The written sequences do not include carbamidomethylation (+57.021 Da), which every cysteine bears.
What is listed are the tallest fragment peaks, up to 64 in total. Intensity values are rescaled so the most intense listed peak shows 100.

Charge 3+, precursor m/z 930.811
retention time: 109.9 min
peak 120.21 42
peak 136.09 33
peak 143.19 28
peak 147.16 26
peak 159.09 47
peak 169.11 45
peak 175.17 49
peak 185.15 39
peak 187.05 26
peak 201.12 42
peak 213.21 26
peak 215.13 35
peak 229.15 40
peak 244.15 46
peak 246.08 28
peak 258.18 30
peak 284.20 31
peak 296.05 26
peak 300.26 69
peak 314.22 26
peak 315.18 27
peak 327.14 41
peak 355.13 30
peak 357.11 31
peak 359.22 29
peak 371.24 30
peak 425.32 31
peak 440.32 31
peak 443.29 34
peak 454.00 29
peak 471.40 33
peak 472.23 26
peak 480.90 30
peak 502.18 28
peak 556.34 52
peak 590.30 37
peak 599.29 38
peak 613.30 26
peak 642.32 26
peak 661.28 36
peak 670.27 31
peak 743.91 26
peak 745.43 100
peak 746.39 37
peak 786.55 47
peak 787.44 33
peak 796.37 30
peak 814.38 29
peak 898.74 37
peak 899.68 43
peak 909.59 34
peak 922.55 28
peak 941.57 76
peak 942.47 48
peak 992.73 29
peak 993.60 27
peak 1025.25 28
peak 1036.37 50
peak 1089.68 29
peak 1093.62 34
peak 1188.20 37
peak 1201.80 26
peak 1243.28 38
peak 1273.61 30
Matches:
  SGLSLDQIGAFEVNEAFAPVPMAWLK - high, 90%
PTMs: none; Molecular formula: C129H196N30O37S; Intensity explained: 19%; Backbone bonds with an ion: 6 of 25; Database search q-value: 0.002; Source protein: Acyl-CoA dehydrogenase (MSMEG_5199, A0R2Q7); Protein's organism: Mycolicibacterium smegmatis; Neutral mass: 2789.411 Da; Order not fixed by the main ion series: S1-L3, S4-I8, G9-F11, E12-A18, P19-V20, P21-L25
Fragment assignments: y6+ 745.43, y8+ 941.57, Imm-W 159.09, Imm-F 120.21, y6+ M+1 746.39, y8++ 471.40, b3+ 258.18, b11+ 1089.68, b8+ 814.38, y1+ 147.16

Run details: The sample material stems from Mycolicibacterium smegmatis. Sample conditions: material: whole cells; medium: Middlebrook 7H9; time: mid-exponential phase (OD600 0.8); genotype: wild type. Protease used: trypsin. Instrument used: Orbitrap Fusion. Low-resolution MS/MS; allow 0.5 m/z on fragment masses.